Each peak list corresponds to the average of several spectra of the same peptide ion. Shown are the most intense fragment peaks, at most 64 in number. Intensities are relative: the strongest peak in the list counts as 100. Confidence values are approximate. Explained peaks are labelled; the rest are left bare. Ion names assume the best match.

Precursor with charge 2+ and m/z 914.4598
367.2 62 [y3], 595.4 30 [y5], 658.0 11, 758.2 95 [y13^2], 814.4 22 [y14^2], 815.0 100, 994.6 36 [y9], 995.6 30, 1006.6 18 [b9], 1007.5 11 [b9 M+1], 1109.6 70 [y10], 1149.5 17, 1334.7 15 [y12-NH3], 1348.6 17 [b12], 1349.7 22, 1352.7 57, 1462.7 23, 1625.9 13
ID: AEIYNKDGN[Deamidated]KVDLYGK (confidence 98%)
Modifications: deamidation on N9; Chemical formula: C81H126N20O28; Intensity explained: 58%; Source protein: Outer membrane porin F (ompF, P02931); Residues whose order the peaks leave open: A1-E2, Y4-K6, G8-N9, K10-V11, Y14-K16

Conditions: Organism of origin: Escherichia coli. Ions fragmented via HCD. Fragments were measured at unit resolution, so match them within 0.5 m/z.